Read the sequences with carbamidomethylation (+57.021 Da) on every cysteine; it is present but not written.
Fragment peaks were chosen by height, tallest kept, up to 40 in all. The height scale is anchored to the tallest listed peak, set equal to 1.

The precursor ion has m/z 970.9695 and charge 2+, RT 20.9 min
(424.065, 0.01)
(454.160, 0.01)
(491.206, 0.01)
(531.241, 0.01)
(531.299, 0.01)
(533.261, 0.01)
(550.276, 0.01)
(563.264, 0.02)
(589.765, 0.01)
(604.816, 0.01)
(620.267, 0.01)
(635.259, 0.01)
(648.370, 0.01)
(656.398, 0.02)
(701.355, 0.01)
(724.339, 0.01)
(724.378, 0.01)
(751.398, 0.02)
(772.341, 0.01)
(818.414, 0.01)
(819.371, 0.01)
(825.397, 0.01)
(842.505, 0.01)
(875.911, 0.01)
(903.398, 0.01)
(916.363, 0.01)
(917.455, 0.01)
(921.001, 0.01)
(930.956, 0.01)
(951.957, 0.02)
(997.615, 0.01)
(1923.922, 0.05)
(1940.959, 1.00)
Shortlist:
1) GSNKYSSTNAITGEEVQR, weak
Neutral mass: 1939.924 Da
Identified fragments:
ion	m/z
y4+	531.299
y10-NH3++	550.276
b6-NH3+	620.267
b7+	724.339
y7+	818.414

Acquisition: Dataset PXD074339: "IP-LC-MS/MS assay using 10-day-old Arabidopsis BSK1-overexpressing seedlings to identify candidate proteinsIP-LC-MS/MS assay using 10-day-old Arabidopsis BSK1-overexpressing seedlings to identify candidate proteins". Sample species: Arabidopsis thaliana. Recorded for this sample: material: seedlings; time: 10 days; extract: anti-GFP immunoprecipitation. Enzyme: trypsin. Instrument used: timsTOF Pro. Fragmentation used: CID.